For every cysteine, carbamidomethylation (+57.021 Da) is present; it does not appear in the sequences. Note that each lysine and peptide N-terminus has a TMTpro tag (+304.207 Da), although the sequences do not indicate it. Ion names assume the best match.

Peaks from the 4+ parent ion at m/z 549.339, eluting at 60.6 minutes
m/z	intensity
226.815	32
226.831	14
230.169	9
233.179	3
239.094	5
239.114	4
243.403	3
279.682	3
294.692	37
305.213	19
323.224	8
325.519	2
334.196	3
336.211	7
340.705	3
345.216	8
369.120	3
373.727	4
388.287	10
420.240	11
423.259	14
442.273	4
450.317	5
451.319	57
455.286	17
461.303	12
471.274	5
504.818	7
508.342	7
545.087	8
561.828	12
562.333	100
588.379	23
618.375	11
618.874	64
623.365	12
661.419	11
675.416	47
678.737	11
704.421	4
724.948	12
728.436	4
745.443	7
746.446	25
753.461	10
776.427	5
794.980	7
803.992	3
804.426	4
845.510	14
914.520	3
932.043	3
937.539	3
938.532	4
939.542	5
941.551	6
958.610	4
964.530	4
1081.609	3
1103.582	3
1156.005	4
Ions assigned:
m/z 451.319: y1 +K
m/z 588.379: y2 +H
m/z 294.692: y2 2+
m/z 345.216: y3 2+ +T
m/z 746.446: y4 +G
m/z 373.727: y4 2+
m/z 845.510: y5 +V
m/z 423.259: y5 2+
m/z 420.240: b1 +D
m/z 455.286: b3 2+ +GK
m/z 504.818: b4 2+ +V
m/z 562.333: b5 2+ +D
m/z 618.874: b6 2+ +L
m/z 675.416: b7 2+ +I
m/z 724.948: b8 2+ +V
m/z 753.461: b9 2+ +G
m/z 336.211: y3-H2O 2+
m/z 728.436: y4-H2O
m/z 794.980: b10-H2O 2+
m/z 545.087: p-NH3 4+
m/z 239.114: int TH
m/z 704.421: int GKVD
m/z 305.213: whole tag
Peptide candidates: {"DGKVDLIVGTHK": 0.65, "DGKVDIIVGTHK": 0.35}
These differ only by I and L, which have the same mass.

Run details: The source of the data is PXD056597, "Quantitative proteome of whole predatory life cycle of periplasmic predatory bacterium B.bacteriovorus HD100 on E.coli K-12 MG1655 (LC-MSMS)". Source species: Bdellovibrio bacteriovorus HD100. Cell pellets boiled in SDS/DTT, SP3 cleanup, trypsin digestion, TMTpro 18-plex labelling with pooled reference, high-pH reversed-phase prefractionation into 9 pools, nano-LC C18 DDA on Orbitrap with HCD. Experimental condition: strain: HD100 and K-12 MG1655; material: cell pellet; genotype: wild type; medium: Ca/HEPES buffer. Proteins were cut into peptides with trypsin. Analysis was carried out on Orbitrap Fusion Lumos.